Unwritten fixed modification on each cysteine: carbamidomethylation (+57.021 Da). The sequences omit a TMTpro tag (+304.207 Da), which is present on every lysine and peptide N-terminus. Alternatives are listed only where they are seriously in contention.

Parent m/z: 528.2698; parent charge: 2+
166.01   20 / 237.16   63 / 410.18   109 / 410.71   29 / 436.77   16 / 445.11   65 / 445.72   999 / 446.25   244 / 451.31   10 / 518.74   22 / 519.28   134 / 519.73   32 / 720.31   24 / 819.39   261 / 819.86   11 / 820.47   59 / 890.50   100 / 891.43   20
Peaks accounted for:
  166.01 y1+ +F
  237.16 y2+ +A
  451.31 y4+ +DV
  720.31 b5+
  819.39 b6+ +V
  890.50 b7+ +A
  519.28 prec-H2O++
  891.43 b7+ isotope
Putative peptide: DGAGDVAF [0.99]
Formula: C40[13C]7H71N9[15N]2O16; Theoretical neutral mass: 1054.5256 Da; Intensity explained: 28%; Bonds covered: 4 of 7; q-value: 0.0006; Precursor neutral mass: 1054.525 Da

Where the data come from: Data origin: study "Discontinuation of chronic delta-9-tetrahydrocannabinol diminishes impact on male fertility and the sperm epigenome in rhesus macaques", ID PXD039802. Sample from Macaca mulatta. Peptides were generated by digestion with trypsin. Instrument for these spectra: Orbitrap Fusion. Low-resolution MS/MS; allow 0.5 m/z on fragment masses.